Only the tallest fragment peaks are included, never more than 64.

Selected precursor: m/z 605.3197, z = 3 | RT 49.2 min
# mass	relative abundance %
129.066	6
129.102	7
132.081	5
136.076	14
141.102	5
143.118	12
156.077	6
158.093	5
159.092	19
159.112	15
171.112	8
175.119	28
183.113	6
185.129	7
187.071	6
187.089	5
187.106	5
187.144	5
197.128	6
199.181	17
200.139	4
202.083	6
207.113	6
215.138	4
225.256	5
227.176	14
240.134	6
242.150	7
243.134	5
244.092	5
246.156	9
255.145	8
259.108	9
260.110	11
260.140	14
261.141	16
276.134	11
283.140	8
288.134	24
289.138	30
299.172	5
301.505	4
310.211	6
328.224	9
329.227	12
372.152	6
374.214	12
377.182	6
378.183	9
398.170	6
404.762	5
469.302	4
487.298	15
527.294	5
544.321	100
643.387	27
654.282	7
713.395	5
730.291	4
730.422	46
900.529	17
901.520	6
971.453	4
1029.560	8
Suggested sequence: GGSVDQQIEGLSVGLQAR
Assignment confidence: 99%
Modifications: none; Calculated monoisotopic mass: 1812.9330 Da; Matched intensity: 54%; Backbone bonds with an ion: 11 of 17; From protein: Sporulation protein (OGH68_07775, A0ABY6I316); Position in protein: 40-57; Neutral mass: 1812.937 Da; Specificity: one end was not made by the enzyme; Residues whose order the peaks leave open: G1-S3, V4-I8
What each peak is:
m/z 175.119: y1
m/z 246.156: y2
m/z 374.214: y3
m/z 487.298: y4
m/z 544.321: y5
m/z 643.387: y6
m/z 730.422: y7
m/z 900.529: y9
m/z 1029.560: y10
m/z 202.083: b3
m/z 971.453: b10
m/z 158.093: y1-NH3
m/z 527.294: y5-NH3
m/z 713.395: y7-NH3
m/z 283.140: b4-H2O
m/z 398.170: b5-H2O
m/z 654.282: b7-H2O
m/z 143.118: internal GL-CO
m/z 159.112: internal SV-CO
m/z 171.112: internal GL
m/z 187.071: internal EG
m/z 187.106: internal SV
m/z 215.138: internal IE-CO
m/z 242.150: internal QI
m/z 243.134: internal IE
m/z 244.092: internal DQ
m/z 299.172: internal GLQ
m/z 372.152: internal DQQ

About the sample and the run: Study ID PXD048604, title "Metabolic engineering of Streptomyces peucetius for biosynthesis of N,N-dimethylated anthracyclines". Source species: Streptomyces peucetius subsp. caesius. Proteins were digested with trypsin. MS instrument: Q Exactive HF | fragmentation: HCD.